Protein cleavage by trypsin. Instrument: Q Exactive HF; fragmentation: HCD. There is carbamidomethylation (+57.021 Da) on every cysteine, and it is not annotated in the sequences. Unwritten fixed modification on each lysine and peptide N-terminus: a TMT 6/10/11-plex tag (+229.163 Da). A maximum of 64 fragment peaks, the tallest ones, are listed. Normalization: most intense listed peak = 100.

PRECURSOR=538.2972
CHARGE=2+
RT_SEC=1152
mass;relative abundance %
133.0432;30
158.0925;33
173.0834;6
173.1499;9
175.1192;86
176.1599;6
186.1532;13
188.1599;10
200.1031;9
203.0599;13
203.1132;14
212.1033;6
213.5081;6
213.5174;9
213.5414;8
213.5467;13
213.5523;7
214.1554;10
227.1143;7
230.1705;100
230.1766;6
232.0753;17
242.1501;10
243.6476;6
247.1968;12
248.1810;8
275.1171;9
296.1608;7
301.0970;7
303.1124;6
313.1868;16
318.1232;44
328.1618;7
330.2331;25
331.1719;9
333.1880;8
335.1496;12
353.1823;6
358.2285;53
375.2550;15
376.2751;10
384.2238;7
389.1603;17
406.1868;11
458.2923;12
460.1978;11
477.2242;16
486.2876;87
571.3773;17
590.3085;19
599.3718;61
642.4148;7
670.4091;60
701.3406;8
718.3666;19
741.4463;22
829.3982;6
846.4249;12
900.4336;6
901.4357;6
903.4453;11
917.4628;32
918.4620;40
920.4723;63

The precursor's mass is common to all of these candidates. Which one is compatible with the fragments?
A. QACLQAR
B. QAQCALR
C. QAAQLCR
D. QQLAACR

Choose D, QQLAACR. Matched fragment ions of the b and y series: 3 for A, 3 for B, 5 for C and 11 for D.

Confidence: almost certain, 99%
Identified fragments: 133.0432: imm. C(cam) | 158.0925: y1-NH3 | 175.1192: y1 | 214.1554: QL-CO internal | 230.1705: cleaved tag | 232.0753: AC internal | 242.1501: QL internal | 303.1124: AAC internal | 313.1868: QLA internal | 318.1232: y2-NH3 | 330.2331: a1 | 335.1496: y2 | 358.2285: b1 | 384.2238: QLAA internal | 389.1603: y3-NH3 | 406.1868: y3 | 458.2923: a2 | 460.1978: y4-NH3 | 477.2242: y4 | 486.2876: b2 | 571.3773: a3 | 590.3085: y5 | 599.3718: b3 | 642.4148: a4 | 670.4091: b4 | 701.3406: y6-NH3 | 718.3666: y6 | 741.4463: b5